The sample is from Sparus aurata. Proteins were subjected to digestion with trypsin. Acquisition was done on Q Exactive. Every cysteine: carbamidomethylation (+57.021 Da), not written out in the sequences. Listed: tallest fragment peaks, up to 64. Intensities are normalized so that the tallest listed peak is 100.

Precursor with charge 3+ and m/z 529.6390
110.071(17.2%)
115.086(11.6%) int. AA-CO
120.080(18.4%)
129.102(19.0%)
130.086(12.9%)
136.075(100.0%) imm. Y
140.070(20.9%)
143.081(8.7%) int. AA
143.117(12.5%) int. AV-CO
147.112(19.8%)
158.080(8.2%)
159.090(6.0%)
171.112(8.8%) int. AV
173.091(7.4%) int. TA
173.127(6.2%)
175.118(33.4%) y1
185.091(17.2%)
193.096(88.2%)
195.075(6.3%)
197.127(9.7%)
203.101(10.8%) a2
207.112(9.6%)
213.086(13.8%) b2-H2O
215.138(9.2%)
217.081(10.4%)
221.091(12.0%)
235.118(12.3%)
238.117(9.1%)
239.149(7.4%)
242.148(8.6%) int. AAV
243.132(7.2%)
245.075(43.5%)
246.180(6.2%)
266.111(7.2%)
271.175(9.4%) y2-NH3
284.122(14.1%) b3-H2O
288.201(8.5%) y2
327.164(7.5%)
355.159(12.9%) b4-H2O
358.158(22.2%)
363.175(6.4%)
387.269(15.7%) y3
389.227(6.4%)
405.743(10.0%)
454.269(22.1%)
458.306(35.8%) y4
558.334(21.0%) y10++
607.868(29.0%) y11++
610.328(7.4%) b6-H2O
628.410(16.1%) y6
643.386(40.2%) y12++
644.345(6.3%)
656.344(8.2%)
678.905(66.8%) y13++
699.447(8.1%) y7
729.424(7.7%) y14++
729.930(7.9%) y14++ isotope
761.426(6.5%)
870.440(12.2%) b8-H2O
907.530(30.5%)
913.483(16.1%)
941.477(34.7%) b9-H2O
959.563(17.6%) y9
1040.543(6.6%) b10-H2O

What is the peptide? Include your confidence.
ETAAVRPYAVAAVLR
Confidence: confident
Also possible: n/a